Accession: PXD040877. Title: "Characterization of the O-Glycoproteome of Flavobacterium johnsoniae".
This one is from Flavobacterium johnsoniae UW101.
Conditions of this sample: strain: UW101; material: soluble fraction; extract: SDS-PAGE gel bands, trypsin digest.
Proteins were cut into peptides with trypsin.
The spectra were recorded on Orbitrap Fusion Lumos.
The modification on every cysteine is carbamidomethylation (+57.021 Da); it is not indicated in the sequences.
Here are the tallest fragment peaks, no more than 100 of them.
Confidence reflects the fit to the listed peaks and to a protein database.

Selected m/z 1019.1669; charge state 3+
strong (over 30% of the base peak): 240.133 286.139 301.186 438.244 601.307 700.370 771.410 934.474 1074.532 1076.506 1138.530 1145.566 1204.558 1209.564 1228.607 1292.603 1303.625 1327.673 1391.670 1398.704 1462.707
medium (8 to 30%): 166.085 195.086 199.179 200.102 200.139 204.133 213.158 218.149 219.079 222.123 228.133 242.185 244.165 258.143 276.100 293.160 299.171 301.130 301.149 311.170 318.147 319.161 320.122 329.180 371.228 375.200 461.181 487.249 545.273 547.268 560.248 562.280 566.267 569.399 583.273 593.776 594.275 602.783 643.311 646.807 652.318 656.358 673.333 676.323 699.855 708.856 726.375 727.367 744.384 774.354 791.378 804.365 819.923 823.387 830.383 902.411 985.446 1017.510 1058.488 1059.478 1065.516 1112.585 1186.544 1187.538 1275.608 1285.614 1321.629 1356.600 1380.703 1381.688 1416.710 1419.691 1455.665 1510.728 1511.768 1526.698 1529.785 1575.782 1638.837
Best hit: EKATSNICTAQVLLAVM[Oxidation]AGM[Oxidation]YAVYHGPK, secure
Molecular formula: C133H215N35O41S3; Calculated mass: 3054.4977 Da; Share of listed intensity explained: 70%; Bonds covered: 19 of 27; Protein's organism: Flavobacterium johnsoniae; Observed mass: 3054.479 Da
Peaks accounted for: [(601.307, "y5"), (438.244, "y4"), (1074.532, "y10-CH4SO"), (301.186, "y3"), (1145.566, "y11-CH4SO"), (771.410, "y7"), (1292.603, "y12-CH4SO"), (1209.564, "y11"), (1138.530, "y10"), (934.474, "y8"), (240.133, "b2-H2O"), (700.370, "y6"), (1204.558, "b11"), (1398.704, "b13-H2O"), (1391.670, "y13-CH4SO"), (1303.625, "b12"), (1076.506, "b10"), (1462.707, "y14-CH4SO"), (228.133, "int(NI)"), (1511.768, "b14-H2O"), (329.180, "b3"), (744.384, "b7"), (602.783, "b11++"), (318.147, "int(AVM[Oxidation])"), (1356.600, "y12"), (1416.710, "b13"), (652.318, "b12++"), (1017.510, "y19-NH3++"), (708.856, "b13++"), (1285.614, "b12-H2O"), (244.165, "y2"), (1187.538, "b11-NH3"), (200.139, "int(KA)"), (258.143, "b2"), (1575.782, "y15-CH4SO"), (1526.698, "y14"), (594.275, "b11-H2O++ isotope"), (1186.544, "b11-H2O"), (726.375, "b7-H2O"), (699.855, "b13-H2O++"), (311.170, "b3-H2O"), (593.776, "b11-H2O++"), (276.100, "int(M[Oxidation]AG)"), (643.311, "b12-H2O++"), (1455.665, "y13"), (1059.478, "b10-NH3"), (461.181, "int(CTAQ)"), (299.171, "int(AQV)"), (301.130, "int(YH)"), (200.102, "int(AQ)"), (1529.785, "b14"), (1058.488, "b10-H2O"), (213.158, "int(VL)"), (301.149, "int(TAQ)"), (195.086, "int(HG)"), (219.079, "int(M[Oxidation]A)")]
Probably co-isolated: GDIIKETTLEIFNTQDAK [z=2] - y2 218.149, b3 286.139, y5 562.280, b6 656.358, y6 676.323, y7 823.387, y9 1065.516, y12 1380.703